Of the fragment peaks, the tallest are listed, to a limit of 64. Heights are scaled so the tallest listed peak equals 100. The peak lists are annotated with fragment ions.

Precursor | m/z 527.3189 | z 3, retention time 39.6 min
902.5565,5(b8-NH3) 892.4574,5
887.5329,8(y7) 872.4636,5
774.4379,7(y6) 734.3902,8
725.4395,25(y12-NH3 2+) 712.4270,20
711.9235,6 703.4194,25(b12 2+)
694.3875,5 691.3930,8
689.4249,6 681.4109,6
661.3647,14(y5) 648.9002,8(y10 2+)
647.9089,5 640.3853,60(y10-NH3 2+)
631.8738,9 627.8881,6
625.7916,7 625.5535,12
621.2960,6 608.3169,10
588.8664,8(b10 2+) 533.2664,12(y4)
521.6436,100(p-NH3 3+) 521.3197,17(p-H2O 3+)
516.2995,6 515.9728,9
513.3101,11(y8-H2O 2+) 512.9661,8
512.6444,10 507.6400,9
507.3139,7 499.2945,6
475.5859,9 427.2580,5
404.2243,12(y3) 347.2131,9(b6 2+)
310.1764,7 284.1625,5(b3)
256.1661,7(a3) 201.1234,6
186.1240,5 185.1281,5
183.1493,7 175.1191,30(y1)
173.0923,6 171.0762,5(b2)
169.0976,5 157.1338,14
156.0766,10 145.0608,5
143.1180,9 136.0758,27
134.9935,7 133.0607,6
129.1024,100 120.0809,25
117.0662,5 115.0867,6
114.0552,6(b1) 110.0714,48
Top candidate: [Acetyl]-AGLPRRIIKETQR, confident, 99%
PTMs: acetylation on the N-terminus
Theoretical neutral mass: 1578.9318 Da
Error: +1.9 ppm
Share of listed intensity explained: 43%
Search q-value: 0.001
Order not fixed by the main ion series: P4-R6, T11-Q12

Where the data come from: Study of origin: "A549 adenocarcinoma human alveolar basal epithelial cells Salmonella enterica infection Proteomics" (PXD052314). Species listed for the study: Escherichia coli and Homo sapiens. Sample details: strain: A549; material: cells. Protease digestion: not performed. Spectra were recorded on Orbitrap Exploris 480 using HCD fragmentation.